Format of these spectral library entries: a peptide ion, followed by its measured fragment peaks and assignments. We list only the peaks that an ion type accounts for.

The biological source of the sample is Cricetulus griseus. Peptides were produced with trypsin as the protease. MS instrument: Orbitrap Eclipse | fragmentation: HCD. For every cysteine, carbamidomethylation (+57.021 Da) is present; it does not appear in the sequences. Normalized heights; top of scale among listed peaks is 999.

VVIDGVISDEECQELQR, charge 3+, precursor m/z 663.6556
* 171.148,822 <a2>
* 175.119,999 <y1>
* 199.144,769 <b2>
* 272.124,332 <int. DGV>
* 286.138,252 <int. IDG>
* 303.178,654 <y2>
* 328.181,222 <y5-H2O^2+>
* 332.112,211 <int. SDE>
* 357.215,315 <int. GVIS>
* 385.206,341 <int. VIDG>
* 416.260,572 <y3>
* 417.199,324 <y6^2+>
* 484.278,258 <b5>
* 545.300,473 <y4>
* 583.342,489 <b6>
* 673.368,688 <y5>
* 816.378,229 <y6-NH3>
* 833.383,732 <y6>
* 962.440,304 <y7>
* 963.445,322 <y7 isotope>
P(correct): 0.99